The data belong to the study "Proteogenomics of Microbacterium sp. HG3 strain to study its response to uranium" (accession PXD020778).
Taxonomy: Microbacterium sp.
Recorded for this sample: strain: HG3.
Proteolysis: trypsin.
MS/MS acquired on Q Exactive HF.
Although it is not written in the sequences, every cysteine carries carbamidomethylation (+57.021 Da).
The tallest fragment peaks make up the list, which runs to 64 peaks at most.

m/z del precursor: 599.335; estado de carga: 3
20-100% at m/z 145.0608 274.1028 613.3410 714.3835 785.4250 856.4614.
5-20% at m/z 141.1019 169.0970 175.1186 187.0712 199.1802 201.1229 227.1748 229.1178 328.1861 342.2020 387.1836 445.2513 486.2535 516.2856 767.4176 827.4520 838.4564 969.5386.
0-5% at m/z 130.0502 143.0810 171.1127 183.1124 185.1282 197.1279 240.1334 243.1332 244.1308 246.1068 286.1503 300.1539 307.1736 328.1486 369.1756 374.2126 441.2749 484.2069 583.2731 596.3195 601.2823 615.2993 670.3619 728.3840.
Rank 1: SGELVDILIAATPAAAQR
Confidence: secure, 99%
PTMs: none; Chemical formula: C78H134N22O26; Explained intensity: 94%; Cleavages seen: 14 of 17; Observed mass: 1794.983 Da; Order not fixed by the main ion series: S1-G2, A16-Q17
Assigned peaks: 175.12 y1 +R, 374.21 y3 +AQ, 445.25 y4 +A, 516.29 y5 +A, 613.34 y6 +P, 307.17 y6²⁺, 714.38 y7 +T, 785.43 y8 +A, 856.46 y9 +A, 969.54 y10 +I, 145.06 b2 +SG, 274.10 b3 +E, 387.18 b4 +L, 486.25 b5 +V, 601.28 b6 +D, 827.45 b8 +IL, 286.15 y2-NH3, 596.32 y6-NH3, 767.42 y8-H2O, 838.46 y9-H2O, 369.18 b4-H2O, 583.27 b6-H2O, 246.11 a3, 141.10 PA-CO internal, 143.08 AA internal, 169.10 PA internal, 185.13 IA internal, 187.07 GE internal, 199.18 IL-CO internal, 201.12 DI-CO internal, 227.17 IL internal, 229.12 DI internal, 240.13 PAA internal, 243.13 EL internal, 244.13 AAT internal, 300.15 GEL internal, 328.19 LVD internal, 342.20 ELV internal